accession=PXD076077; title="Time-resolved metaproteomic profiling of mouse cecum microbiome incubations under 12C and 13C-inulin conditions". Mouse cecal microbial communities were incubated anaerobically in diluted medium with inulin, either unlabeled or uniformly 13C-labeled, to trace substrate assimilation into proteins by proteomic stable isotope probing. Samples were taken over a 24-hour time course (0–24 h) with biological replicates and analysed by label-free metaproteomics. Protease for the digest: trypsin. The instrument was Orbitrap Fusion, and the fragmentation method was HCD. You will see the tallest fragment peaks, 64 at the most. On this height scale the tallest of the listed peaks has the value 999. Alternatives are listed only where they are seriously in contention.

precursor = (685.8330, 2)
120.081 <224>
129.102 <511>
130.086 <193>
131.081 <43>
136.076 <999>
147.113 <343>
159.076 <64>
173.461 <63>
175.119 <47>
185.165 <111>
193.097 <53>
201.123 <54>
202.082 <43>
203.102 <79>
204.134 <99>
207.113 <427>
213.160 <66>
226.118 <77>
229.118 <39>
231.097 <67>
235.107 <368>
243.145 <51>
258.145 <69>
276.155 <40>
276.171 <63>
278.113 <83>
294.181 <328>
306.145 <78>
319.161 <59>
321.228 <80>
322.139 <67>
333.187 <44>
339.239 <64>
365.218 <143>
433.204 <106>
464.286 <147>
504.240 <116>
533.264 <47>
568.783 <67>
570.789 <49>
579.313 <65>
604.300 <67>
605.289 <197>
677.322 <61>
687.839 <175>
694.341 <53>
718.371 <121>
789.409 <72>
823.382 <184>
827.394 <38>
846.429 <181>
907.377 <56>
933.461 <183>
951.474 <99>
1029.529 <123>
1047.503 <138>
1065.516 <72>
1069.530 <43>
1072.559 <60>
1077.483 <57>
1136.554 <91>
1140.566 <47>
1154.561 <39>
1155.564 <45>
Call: YAANKEDDVAFK
Probability: 99%
Next best: nothing close
Mods: none
Elemental formula: C61H91N15O21
Error: +0.0 ppm
Explained intensity: 65%
Bond coverage: 11 of 11
Measured neutral mass: 1369.651 Da
Order taken from the database: none
What each peak is: 120.081 -> imm F, 129.102 -> y1-H2O, 130.086 -> y1-NH3, 136.076 -> imm Y, 147.113 -> y1, 207.113 -> a2, 235.107 -> b2, 243.145 -> int NK, 258.145 -> int KE, 276.171 -> y2-H2O, 294.181 -> y2, 306.145 -> b3, 365.218 -> y3, 464.286 -> y4, 533.264 -> y9 2+, 568.783 -> y10 2+, 579.313 -> y5, 604.300 -> y11 2+, 677.322 -> b6, 694.341 -> y6, 823.382 -> y7, 907.377 -> b8, 933.461 -> y8-H2O, 951.474 -> y8, 1047.503 -> y9-H2O, 1065.516 -> y9, 1077.483 -> b10, 1136.554 -> y10